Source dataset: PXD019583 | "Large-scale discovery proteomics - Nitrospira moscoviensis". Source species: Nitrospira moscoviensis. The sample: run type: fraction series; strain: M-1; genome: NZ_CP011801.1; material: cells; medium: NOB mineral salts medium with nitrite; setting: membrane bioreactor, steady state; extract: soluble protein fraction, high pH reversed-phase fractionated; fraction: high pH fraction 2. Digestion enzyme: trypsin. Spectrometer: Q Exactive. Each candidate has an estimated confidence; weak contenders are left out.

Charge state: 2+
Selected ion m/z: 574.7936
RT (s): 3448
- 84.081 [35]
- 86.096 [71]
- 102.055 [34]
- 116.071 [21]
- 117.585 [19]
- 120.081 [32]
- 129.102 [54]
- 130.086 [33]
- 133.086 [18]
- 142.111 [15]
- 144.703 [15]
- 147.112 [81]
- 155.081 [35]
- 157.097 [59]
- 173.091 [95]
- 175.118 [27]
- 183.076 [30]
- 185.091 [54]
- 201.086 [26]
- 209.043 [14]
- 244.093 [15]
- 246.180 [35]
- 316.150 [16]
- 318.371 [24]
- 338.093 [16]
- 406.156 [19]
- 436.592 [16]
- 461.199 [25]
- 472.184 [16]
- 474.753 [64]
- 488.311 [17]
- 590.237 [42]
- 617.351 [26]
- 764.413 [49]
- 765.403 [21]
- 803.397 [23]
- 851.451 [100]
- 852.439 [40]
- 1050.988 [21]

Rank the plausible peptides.
EAPSFEEIVK
Probability correct: 0.99

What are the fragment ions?
147.112 = y1 +K; 246.180 = y2 +V; 488.311 = y4 +EI; 617.351 = y5 +E; 764.413 = y6 +F; 851.451 = y7 +S; 474.753 = y8++ +P; 201.086 = b2 +EA; 129.102 = y1-H2O; 130.086 = y1-NH3; 183.076 = b2-H2O; 102.055 = a1; 173.091 = a2; 157.097 = PS-CO internal; 185.091 = PS internal; 406.156 = FEE internal; 461.199 = PSFE internal; 84.081 = immonium K-NH3; 86.096 = immonium L/I; 120.081 = immonium F

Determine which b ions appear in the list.
b2.

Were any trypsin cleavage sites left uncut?
None.